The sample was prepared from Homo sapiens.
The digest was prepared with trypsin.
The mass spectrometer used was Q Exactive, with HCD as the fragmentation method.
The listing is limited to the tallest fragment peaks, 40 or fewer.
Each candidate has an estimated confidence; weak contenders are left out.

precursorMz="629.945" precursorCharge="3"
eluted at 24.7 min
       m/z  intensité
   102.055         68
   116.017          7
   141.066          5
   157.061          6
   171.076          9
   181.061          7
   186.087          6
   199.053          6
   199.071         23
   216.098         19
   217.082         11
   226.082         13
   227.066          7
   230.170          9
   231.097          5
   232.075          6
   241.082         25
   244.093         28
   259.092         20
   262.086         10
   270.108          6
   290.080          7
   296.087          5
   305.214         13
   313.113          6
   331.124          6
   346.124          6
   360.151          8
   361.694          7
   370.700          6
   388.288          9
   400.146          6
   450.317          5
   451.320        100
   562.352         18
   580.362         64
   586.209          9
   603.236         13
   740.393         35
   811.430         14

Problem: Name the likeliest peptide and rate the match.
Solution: NESSNASEEEAC(cam)EK(tmtpro), 0.99

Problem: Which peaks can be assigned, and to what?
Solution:
102.06 → imm E
186.09 → int. NA
199.07 → int. ES-H2O
216.10 → a2
217.08 → int. ES
226.08 → b2-H2O
227.07 → b2-NH3
231.10 → int. EE-CO
232.08 → int. AC(cam)
241.08 → int. EE-H2O
244.09 → b2
259.09 → int. EE
262.09 → int. C(cam)E-CO
290.08 → int. C(cam)E
305.21 → tag ion
313.11 → b3-H2O
331.12 → b3
346.12 → int. SEE
360.15 → int. SSNA
361.69 → y3-H2O++
370.70 → y3++
400.15 → b4-H2O
451.32 → y1
562.35 → y2-H2O
580.36 → y2
586.21 → b6-NH3
603.24 → b6
740.39 → y3
811.43 → y4

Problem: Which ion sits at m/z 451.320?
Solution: m/z: 451.320 | Ion: y1 | Description: the last residue (K), charge 1+